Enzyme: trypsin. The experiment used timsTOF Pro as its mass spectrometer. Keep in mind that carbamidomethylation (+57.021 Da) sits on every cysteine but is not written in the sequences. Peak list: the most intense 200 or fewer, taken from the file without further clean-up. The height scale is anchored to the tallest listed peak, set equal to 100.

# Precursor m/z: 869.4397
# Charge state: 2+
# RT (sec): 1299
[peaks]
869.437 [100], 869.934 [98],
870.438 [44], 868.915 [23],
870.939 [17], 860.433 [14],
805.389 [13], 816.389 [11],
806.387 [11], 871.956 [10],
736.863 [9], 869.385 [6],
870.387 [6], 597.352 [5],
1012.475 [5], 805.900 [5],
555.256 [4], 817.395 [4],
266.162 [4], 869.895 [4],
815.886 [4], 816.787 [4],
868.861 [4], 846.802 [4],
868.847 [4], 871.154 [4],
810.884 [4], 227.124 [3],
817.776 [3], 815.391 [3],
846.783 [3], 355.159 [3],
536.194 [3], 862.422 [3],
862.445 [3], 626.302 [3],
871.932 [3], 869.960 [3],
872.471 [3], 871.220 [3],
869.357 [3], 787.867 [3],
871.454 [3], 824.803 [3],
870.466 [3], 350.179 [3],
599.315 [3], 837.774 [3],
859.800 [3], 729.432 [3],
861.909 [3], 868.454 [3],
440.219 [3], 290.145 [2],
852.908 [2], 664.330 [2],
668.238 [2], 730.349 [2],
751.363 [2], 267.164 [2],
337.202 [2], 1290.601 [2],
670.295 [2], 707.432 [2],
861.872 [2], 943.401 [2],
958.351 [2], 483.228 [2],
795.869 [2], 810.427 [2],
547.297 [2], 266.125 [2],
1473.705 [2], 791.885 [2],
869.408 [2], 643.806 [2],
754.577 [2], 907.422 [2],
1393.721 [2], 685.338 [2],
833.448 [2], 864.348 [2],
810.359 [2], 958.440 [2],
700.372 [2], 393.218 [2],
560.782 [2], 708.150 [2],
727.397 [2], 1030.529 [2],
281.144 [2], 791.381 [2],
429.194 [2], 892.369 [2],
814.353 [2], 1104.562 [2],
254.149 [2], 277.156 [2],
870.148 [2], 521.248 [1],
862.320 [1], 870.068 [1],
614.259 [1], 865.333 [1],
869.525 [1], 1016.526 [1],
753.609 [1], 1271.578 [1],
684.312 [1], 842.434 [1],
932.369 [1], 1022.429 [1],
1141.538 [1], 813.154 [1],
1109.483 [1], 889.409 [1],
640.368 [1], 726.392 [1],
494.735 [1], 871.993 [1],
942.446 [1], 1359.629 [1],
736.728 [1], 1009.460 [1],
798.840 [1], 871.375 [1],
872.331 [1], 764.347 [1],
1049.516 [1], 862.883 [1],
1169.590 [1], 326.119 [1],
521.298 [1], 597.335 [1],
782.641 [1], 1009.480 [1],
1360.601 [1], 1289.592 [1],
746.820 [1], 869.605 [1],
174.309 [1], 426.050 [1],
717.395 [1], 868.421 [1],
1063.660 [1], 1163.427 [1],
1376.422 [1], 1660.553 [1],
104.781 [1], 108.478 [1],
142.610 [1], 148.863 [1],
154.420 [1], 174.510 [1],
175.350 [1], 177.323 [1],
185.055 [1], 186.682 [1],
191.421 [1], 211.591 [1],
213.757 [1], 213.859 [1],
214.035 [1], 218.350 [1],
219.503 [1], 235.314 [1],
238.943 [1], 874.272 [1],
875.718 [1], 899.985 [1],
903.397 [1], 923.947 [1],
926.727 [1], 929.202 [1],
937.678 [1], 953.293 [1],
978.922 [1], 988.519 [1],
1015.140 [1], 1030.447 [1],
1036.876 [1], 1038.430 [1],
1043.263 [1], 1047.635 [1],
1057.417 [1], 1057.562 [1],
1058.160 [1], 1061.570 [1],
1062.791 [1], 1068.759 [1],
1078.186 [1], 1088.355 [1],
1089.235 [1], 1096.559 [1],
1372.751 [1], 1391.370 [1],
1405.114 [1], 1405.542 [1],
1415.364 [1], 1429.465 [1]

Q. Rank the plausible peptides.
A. KHLAFESDLAAHQDR
Match probability: 0.99

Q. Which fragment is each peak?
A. 266.16: b2 | 290.15: y2 | 555.26: y4 | 597.35: b5 | 626.30: y5 | 726.39: b6 | 736.86: y13^2 | 805.39: y14^2 | 810.43: y7 | 860.43: precursor-H2O^2 | 869.44: precursor^2 | 907.42: y8-H2O | 1012.48: y9 | 1141.54: y10 | 1271.58: y11-NH3 | 1359.63: y12

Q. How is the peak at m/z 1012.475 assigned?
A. What appears at m/z 1012.475 is y9, namely the last 9 residues (SDLAAHQDR), charge 1+.

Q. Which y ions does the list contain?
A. y2, y4, y5, y7, y9, y10, y12, y13 and y14.

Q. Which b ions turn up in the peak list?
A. b2, b5 and b6.

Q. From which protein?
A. Uncharacterized protein (XAT740_LOCUS13639, A0A814HG20, Adineta ricciae), residues 463 to 477 (other genes whose proteins hold it: 10).